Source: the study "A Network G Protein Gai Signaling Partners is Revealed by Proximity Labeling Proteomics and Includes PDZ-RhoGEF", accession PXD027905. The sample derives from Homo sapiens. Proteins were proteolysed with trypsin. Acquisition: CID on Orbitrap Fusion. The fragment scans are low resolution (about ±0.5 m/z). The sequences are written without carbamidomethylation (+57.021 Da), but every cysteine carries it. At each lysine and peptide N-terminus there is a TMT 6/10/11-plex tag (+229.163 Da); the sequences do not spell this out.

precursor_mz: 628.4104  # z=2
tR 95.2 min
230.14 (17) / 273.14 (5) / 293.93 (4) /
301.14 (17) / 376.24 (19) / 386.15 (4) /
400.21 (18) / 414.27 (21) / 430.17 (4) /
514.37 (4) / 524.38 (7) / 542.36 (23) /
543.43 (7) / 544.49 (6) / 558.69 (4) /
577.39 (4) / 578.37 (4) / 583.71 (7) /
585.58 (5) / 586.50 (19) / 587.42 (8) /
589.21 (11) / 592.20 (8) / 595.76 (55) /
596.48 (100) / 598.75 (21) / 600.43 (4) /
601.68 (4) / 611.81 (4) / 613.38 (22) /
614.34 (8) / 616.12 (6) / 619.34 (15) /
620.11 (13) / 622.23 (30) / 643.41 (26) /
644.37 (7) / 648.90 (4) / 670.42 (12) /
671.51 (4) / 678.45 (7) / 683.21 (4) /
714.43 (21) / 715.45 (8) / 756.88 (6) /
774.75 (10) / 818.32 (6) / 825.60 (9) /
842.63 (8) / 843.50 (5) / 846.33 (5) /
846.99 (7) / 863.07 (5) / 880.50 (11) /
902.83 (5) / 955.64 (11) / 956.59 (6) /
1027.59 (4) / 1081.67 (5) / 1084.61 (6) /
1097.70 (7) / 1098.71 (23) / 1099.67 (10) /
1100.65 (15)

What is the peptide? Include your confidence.
ALQAGPLK
Match confidence: high, 99%
Could also be: none close

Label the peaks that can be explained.
643.41 -> y(4) | 542.36 -> b(3) | 613.38 -> b(4) | 414.27 -> b(2) | 714.43 -> y(5) | 586.50 -> y(3) | 376.24 -> y(1) | 301.14 -> b(1) | 619.34 -> prec-H2O(2+) | 670.42 -> b(5) | 880.50 -> b(7) | 955.64 -> y(7) | 614.34 -> b(4) 13C | 715.45 -> y(5) 13C | 842.63 -> y(6) | 587.42 -> y(3) 13C | 644.37 -> y(4) 13C | 524.38 -> b(3)-H2O | 543.43 -> b(3) 13C | 956.59 -> y(7) 13C | 273.14 -> a(1) | 843.50 -> y(6) 13C | 671.51 -> b(5) 13C | 514.37 -> a(3)

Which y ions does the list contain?
y1, y3, y4, y5, y6 and y7.